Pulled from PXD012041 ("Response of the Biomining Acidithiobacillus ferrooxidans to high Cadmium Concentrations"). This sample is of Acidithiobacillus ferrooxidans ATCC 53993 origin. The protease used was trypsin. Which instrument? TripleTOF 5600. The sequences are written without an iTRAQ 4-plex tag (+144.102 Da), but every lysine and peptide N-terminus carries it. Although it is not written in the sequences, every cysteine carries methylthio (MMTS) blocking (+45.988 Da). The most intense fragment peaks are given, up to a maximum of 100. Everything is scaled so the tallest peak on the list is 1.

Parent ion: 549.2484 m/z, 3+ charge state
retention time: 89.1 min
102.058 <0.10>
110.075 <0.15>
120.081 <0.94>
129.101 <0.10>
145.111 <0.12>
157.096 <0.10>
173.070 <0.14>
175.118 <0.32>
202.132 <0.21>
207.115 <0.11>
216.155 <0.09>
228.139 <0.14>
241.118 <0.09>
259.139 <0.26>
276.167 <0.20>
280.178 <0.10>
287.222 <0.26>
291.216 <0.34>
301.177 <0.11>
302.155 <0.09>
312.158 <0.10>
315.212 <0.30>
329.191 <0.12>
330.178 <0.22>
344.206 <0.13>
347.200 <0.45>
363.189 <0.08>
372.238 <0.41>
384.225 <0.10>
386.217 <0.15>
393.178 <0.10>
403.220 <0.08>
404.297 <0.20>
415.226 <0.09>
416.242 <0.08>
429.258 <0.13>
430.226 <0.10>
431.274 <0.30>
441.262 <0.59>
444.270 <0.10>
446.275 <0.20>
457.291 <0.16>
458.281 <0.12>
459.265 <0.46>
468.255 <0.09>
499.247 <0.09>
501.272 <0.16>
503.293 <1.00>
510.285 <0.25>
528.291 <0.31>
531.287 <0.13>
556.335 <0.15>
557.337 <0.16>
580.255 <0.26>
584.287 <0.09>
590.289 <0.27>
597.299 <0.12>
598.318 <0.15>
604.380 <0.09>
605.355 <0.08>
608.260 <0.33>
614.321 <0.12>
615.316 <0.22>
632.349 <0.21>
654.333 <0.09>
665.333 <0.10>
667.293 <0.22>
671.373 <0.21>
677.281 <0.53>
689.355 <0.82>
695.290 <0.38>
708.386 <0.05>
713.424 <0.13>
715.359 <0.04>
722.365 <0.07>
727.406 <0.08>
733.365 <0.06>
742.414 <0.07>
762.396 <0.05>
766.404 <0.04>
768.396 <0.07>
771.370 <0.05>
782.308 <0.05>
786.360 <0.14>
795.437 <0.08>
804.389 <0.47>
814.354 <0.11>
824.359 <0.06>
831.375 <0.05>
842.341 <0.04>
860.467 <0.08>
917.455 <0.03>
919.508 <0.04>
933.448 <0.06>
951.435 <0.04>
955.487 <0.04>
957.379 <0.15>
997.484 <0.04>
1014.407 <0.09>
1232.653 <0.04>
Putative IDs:
1. GLGSCSFDGEGVATR - firm
Modifications: only the fixed ones; Elemental formula: C64[13C]3H108N19[15N]O24S2; Monoisotopic mass: 1644.7358 Da; Backbone bonds with an ion: 14 of 14; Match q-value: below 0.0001; From protein: Metalloprotease PmbA (DN052_04650, A0A2W1KSM5); Species: Acidithiobacillus ferrooxidans; Precursor neutral mass: 1644.723 Da; Order taken from the database: none
Peak annotations: [(175.118, "y1 +R"), (276.167, "y2 +T"), (347.200, "y3 +A"), (446.275, "y4 +V"), (503.293, "y5 +G"), (689.355, "y7 +GE"), (804.389, "y8 +D"), (951.435, "y9 +F"), (202.132, "b1 +G"), (315.212, "b2 +L"), (372.238, "b3 +G"), (459.265, "b4 +S"), (608.260, "b5 +C"), (695.290, "b6 +S"), (957.379, "b8 +FD"), (1014.407, "b9 +G"), (259.139, "y2-NH3"), (329.191, "y3-H2O"), (330.178, "y3-NH3"), (614.321, "y6-H2O"), (615.316, "y6-NH3"), (786.360, "y8-H2O"), (933.448, "y9-H2O"), (441.262, "b4-H2O"), (677.281, "b6-H2O"), (824.359, "b7-H2O"), (287.222, "a2"), (431.274, "a4"), (129.101, "int GV-CO"), (157.096, "int GV"), (120.081, "immonium F")]